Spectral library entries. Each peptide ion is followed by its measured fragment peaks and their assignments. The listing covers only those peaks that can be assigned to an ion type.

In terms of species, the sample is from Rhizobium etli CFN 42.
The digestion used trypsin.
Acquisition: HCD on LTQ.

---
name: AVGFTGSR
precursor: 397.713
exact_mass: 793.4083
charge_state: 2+
msms:
  112.088: 5.45  # Imm-R-NH3
  120.082: 11.23  # Imm-F
  143.119: 62.17  # a2
  157.109: 3.85  # y1-H2O
  158.093: 15.45  # y1-NH3
  171.114: 15.15  # b2
  175.120: 49.14  # y1
  228.135: 5.93  # b3
  262.152: 8.49  # y2
  319.173: 5.37  # y3
  403.196: 4.73  # y4-NH3
  420.222: 17.25  # y4
  567.291: 7.98  # y5
  624.313: 100.00  # y6
How sure: firm, 99%

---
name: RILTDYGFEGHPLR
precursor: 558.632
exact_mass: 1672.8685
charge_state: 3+
msms:
  110.072: 33.04  # Imm-H
  120.081: 60.62  # Imm-F
  136.077: 44.89  # Imm-Y
  167.094: 7.21  # int GH-CO
  175.120: 31.95  # y1
  195.088: 7.57  # int GH
  197.129: 6.26  # int LT-H2O
  215.140: 36.70  # int LT
  261.662: 13.49  # y4++
  288.204: 10.75  # y2
  290.173: 16.28  # y5++
  345.690: 6.97  # y6-H2O++
  354.695: 10.42  # y6++
  385.258: 93.99  # y3
  410.222: 8.55  # b7++
  428.229: 14.08  # y7++
  456.740: 11.88  # y8++
  522.317: 20.86  # y4
  538.272: 13.75  # y9++
  552.631: 12.74  # p-H2O+++
  579.339: 74.99  # y5
  599.354: 93.77  # b5
  645.319: 10.96  # b11++
  690.372: 9.74  # y6-H2O
  708.382: 57.67  # y6
  762.418: 14.12  # b6
  819.440: 100.00  # b7
  855.444: 15.76  # y7
  912.472: 27.61  # y8
  938.514: 10.18  # a8
  966.509: 32.63  # b8
  1095.552: 18.97  # b9
  1152.573: 44.27  # b10
How sure: firm, 99%

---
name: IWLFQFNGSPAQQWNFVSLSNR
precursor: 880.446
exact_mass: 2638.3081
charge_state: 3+
msms:
  120.081: 14.84  # Imm-F
  141.103: 19.34  # int PA-CO
  159.092: 39.84  # Imm-W
  169.098: 10.16  # int PA
  175.120: 29.38  # y1
  272.177: 19.21  # a2
  276.135: 10.77  # int FQ
  289.163: 9.76  # y2
  297.157: 28.67  # int PAQ
  300.172: 68.65  # b2
  301.131: 9.82  # int WN
  376.196: 37.16  # y3
  389.220: 10.12  # int LFQ
  413.257: 32.66  # b3
  425.216: 19.62  # int PAQQ
  489.281: 23.61  # y4
  576.312: 100.00  # y5
  675.381: 62.60  # y6
  688.384: 10.27  # b5
  822.451: 62.19  # y7
  835.458: 10.73  # b6
  936.495: 99.27  # y8
  1093.543: 12.70  # b9
  1105.547: 14.06  # y9-NH3
  1122.574: 74.06  # y9
  1233.611: 14.17  # y10-NH3
  1378.692: 10.25  # y11
  1546.783: 15.92  # y13
How sure: firm, 99%

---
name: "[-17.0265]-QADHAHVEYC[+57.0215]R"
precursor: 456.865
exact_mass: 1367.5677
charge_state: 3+
msms:
  110.072: 18.17  # Imm-H
  136.077: 5.88  # Imm-Y
  155.083: 10.06  # a2
  175.120: 18.89  # y1
  181.110: 5.75  # int HA-CO
  183.078: 5.49  # b2
  201.125: 9.25  # int VE-CO
  209.105: 14.12  # int HA
  225.100: 4.92  # int DH-CO
  229.120: 9.53  # int VE
  253.095: 4.30  # int DH
  318.125: 9.88  # y2-NH3
  322.135: 35.12  # b6++
  335.151: 11.86  # y2
  346.165: 4.08  # int HAH
  357.833: 8.98  # y8+++
  371.669: 6.63  # b7++
  396.175: 4.14  # y9+++
  407.170: 14.37  # a4
  432.197: 7.95  # y6++
  435.165: 21.41  # b4
  436.194: 7.98  # b8++
  450.862: 7.75  # p-H2O+++
  467.716: 9.06  # y7++
  478.207: 7.33  # a5
  498.216: 64.83  # y3
  506.202: 30.78  # b5
  536.247: 8.09  # y8++
  593.759: 3.81  # y9++
  609.248: 17.13  # y4-H2O
  615.267: 30.49  # a6
  625.251: 3.77  # b6-H2O
  627.259: 100.00  # y4
  643.262: 68.24  # b6
  726.328: 42.86  # y5
  742.331: 4.02  # b7
  863.387: 8.42  # y6
  871.374: 4.19  # b8
  934.425: 3.77  # y7
How sure: firm, 99%